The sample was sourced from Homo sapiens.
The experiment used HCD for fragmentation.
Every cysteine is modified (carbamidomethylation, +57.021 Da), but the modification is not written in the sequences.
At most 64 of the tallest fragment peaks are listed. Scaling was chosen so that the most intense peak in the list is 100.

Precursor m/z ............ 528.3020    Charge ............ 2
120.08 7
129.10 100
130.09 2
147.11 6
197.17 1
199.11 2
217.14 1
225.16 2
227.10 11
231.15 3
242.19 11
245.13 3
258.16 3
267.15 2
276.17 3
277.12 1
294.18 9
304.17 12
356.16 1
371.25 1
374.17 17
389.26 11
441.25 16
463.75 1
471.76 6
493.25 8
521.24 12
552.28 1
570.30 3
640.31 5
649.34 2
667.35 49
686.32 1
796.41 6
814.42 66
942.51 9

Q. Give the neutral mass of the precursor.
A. Taking the proton mass 1.00728 off the m/z and then multiplying by 2 gives 1054.589 Da.

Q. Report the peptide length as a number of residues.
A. Residues: 8.

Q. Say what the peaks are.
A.
- y1, 147.11
- y2, 294.18
- y3, 441.25
- y4, 570.30
- y5, 667.35
- y6, 814.42
- y7, 942.51
- y7(2+), 471.76
- b2, 242.19
- b3, 389.26
- y1-18, 129.10
- y1-17, 130.09
- y2-18, 276.17
- y4-18, 552.28
- y5-18, 649.34
- y6-18, 796.41
- b2-17, 225.16
- b3-18, 371.25
- int. PE-28, 199.11
- int. FP-28, 217.14
- int. PE, 227.10
- int. FP, 245.13
- int. EF, 277.12
- int. FPE-18, 356.16
- int. FPE, 374.17
- int. FPEF, 521.24
- imm. F, 120.08

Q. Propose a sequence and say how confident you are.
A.
#1 IKFPEFFK (confident, 99%)